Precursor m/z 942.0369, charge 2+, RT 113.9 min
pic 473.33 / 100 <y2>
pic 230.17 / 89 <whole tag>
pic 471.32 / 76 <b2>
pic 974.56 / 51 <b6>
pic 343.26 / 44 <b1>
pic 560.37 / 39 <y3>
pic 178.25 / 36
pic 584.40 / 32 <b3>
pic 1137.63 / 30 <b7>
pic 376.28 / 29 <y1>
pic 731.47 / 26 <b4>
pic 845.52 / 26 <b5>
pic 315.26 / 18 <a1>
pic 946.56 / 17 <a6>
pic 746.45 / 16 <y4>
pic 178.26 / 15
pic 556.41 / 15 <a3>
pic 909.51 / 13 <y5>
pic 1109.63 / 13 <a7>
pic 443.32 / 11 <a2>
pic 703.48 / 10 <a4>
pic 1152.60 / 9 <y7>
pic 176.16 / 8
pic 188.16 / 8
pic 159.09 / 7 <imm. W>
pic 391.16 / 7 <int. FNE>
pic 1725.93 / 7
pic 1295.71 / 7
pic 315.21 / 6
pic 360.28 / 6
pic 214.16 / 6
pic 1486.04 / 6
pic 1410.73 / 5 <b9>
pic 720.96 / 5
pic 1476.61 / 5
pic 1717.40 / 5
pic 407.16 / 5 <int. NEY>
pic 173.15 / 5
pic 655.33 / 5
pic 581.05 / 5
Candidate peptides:
1. [+229.1629]-LQLFNEYWSPK[+229.1629], high
Mods: a TMT 6/10/11-plex tag on the N-terminus and a TMT 6/10/11-plex tag on K11
Molecular formula: C85[13C]8H137N17[15N]2O22
Intensity explained: 84%
Cleavages seen: 10 of 10
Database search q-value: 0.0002
Protein match: Cupin 2 conserved barrel domain protein (Dhaf_4683, B8FXS9)
Residues: 15-25
Organism: Desulfitobacterium hafniense
Order not shown by the fragments: none

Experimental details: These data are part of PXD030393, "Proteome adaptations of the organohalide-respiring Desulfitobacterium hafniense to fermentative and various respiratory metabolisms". Source organism: Desulfitobacterium hafniense DCB-2. Sample details: strain: DCB-2; material: cells; extract: OFF-Gel peptide fraction; fraction: 07. The protein sample was treated with trypsin for digestion. Acquisition: HCD on Orbitrap Fusion Lumos.